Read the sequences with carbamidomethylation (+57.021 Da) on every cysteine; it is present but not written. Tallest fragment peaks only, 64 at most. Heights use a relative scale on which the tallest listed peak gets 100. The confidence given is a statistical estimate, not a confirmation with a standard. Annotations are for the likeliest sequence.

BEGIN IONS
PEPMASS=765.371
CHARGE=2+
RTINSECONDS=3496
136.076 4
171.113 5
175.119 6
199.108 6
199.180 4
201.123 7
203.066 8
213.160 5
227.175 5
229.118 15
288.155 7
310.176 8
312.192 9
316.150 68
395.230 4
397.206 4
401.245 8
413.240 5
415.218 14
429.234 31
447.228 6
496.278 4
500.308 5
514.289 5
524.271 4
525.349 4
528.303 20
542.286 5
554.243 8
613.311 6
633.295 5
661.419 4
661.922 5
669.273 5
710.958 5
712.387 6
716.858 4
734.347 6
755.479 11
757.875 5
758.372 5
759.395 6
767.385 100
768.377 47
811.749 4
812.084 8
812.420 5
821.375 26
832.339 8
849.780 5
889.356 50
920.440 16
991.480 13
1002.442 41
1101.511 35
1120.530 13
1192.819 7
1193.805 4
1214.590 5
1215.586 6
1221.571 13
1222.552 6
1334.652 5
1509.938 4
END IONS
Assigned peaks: y2 +YK at 310.18, y4 +DE at 554.24, y5 +D at 669.27, y6 +Y at 832.34, y7 +G at 889.36, y8 +I at 1002.44, y9 +V at 1101.51, y10 +I at 1214.59, b2 +SD at 203.07, b3 +L at 316.15, b4 +I at 429.23, b5 +V at 528.30, a3 at 288.16, a5 at 500.31, imm Y at 136.08, y10 iso1 at 1215.59
Peptide matches:
1. SDLIVIGYDDEYK: 0.99
Calculated monoisotopic mass: 1528.7297 Da
Share of listed intensity explained: 40%
Bond coverage: 9 of 12
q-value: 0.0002
Species: Synechocystis sp.
Order not fixed by the main ion series: S1-D2, D10-E11, Y12-K13

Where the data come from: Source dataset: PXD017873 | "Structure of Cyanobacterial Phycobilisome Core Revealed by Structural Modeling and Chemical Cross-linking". Sample origin: Synechocystis sp. PCC 6803 substr. GT-S. The study aims to model the structure of the cyanobacterial phycobilisome core and its coupling to the photosystems. Isolated phycobilisome core preparations were cross-linked with an isotope-coded cross-linker, and the cross-links were identified by mass spectrometry. The cross-link restraints were combined with homology modeling. Sample details: treatment: BS3 chemical cross-linking. Peptides were produced with trypsin as the protease. Tandem mass spectra were obtained on Q Exactive HF.